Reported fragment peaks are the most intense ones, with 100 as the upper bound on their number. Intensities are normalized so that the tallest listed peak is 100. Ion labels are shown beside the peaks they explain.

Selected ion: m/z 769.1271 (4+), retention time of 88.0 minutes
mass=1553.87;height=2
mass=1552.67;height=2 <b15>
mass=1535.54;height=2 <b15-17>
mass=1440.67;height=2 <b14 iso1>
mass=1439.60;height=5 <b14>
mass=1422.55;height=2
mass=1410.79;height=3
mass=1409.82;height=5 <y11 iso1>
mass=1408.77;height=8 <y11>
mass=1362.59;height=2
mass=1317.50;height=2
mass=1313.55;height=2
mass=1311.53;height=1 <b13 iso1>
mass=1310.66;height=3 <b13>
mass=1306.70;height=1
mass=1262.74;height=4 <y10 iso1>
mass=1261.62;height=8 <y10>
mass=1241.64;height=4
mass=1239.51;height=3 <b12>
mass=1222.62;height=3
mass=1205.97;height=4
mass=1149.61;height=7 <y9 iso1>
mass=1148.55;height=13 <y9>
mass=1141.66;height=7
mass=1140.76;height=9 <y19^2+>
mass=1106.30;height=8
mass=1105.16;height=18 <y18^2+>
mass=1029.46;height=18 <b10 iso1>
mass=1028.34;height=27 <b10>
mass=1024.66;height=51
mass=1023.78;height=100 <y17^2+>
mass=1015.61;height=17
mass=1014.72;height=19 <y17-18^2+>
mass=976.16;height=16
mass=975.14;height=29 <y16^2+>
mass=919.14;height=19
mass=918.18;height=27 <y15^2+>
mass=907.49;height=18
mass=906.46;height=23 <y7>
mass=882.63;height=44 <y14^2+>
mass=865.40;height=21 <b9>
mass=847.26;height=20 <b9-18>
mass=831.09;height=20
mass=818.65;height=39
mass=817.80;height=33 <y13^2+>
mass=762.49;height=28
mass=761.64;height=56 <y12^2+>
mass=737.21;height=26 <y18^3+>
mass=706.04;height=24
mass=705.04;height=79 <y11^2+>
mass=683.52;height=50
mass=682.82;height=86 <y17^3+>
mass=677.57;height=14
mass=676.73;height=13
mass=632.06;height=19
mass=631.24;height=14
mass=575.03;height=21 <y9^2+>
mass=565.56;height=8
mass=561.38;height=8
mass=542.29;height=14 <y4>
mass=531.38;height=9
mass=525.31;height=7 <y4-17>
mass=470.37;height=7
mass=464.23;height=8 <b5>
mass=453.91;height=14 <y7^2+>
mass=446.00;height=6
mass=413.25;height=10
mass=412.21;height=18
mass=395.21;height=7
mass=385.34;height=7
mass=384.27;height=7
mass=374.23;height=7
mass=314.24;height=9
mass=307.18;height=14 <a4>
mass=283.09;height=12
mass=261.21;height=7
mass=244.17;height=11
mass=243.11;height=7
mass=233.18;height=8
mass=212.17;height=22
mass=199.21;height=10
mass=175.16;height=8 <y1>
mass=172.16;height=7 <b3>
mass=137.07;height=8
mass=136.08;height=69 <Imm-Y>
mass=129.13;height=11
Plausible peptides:
- GGGYENESAYPNAELIFLEIHNIHVMR (very high, 99%)
Mods: none
Calculated mass: 3072.4764 Da
Precursor mass error: +1.0 ppm
Matched intensity: 60%
Backbone bonds with an ion: 16 of 26
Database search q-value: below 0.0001
Protein match: Phosphatidylinositol-3-phosphate phosphatase MTMR1 (Mtmr1, Q9Z2C4)
Protein positions: 359-385
Precursor neutral mass: 3072.479 Da

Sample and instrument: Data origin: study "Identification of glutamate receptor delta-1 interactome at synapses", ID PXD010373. Organism: Mus musculus. Sample details: strain: Swiss; material: brain synaptic membrane fraction; time: postnatal day 15; extract: immunoprecipitation, on-bead tryptic digest. The enzyme used for digestion was trypsin. Instrument: Orbitrap Fusion Lumos (fragmentation by HCD). Fragment tolerance: 0.5 m/z.